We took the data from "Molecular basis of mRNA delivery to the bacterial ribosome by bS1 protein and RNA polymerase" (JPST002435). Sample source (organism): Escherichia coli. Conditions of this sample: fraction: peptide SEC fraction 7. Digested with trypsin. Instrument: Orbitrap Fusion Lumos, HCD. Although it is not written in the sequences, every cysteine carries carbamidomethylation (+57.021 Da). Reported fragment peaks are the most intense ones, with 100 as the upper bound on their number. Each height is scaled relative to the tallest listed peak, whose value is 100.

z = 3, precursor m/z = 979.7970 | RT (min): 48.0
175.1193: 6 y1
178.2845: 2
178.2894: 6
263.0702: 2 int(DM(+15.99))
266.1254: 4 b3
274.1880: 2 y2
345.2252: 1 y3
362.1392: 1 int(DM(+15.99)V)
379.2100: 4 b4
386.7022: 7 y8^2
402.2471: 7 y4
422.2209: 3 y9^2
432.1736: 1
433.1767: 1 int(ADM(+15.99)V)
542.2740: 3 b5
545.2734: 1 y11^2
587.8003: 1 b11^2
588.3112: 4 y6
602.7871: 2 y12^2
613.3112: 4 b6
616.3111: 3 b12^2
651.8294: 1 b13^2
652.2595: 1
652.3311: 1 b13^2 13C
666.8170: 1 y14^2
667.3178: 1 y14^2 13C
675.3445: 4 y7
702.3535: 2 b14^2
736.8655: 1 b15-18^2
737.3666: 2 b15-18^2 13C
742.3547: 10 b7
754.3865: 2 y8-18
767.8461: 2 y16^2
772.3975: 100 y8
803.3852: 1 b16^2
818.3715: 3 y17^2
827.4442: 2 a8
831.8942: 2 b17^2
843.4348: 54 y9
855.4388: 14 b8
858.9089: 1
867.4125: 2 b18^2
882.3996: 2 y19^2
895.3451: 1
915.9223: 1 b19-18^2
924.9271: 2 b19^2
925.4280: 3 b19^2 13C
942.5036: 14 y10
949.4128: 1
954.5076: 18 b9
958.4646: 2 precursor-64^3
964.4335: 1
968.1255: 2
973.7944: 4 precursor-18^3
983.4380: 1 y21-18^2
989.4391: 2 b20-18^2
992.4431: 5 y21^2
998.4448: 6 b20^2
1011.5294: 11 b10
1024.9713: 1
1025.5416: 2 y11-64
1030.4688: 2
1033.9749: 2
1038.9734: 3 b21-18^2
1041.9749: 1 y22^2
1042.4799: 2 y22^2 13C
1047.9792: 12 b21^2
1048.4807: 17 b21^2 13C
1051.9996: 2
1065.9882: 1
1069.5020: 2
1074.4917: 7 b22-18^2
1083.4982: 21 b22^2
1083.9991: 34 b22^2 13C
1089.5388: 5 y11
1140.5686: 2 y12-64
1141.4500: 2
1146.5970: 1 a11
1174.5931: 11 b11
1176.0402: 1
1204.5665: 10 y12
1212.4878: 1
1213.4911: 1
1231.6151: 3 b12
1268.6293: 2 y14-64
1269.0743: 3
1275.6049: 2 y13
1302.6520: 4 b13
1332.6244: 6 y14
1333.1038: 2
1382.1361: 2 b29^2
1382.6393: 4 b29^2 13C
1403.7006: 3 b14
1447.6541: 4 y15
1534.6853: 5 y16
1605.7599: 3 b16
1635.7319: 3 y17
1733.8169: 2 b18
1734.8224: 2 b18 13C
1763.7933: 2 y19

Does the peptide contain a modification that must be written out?
Yes, namely oxidation on M20.

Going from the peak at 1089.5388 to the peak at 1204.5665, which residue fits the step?
Gap of 115.0277 observed, consistent with residue mass 115.0269 for aspartate (D).

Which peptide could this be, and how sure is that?
1) GAHIYAEIVGYGATSDGADM(+15.99)VAPSGEGAVR (very strong)

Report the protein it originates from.
3-oxoacyl-[acyl-carrier-protein] synthase 1 (fabB, P0A953), residues 250 to 279.